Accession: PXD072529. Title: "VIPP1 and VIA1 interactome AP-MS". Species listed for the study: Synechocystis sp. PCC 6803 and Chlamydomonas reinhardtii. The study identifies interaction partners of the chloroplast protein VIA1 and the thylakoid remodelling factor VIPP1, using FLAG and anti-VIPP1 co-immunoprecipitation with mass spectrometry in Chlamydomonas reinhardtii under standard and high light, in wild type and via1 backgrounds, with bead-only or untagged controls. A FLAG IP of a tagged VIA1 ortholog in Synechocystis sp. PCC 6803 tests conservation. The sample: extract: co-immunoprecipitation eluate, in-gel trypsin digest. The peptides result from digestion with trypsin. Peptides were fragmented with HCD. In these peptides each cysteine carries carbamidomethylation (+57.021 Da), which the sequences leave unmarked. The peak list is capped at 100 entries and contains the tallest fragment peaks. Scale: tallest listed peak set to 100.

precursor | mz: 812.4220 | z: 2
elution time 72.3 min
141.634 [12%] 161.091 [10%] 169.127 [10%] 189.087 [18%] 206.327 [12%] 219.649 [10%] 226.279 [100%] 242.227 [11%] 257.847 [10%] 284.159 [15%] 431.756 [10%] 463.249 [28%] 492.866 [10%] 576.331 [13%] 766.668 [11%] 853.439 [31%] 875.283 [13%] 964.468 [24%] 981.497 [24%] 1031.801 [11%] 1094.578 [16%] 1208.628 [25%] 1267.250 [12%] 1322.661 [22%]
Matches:
* TSINNLQNYISTQK - 0.99
Modifications: none
Formula: C69H114N20O25
Error: +1.9 ppm
Explained intensity: 49%
Bonds covered: 8 of 13
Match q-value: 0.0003
Species: Chlamydomonas reinhardtii
Annotated peaks: a2 (161.091), b2 (189.087), b3-18 (284.159), y4 (463.249), y5 (576.331), y7 (853.439), y8-17 (964.468), y8 (981.497), y9 (1094.578), y10 (1208.628), y11 (1322.661)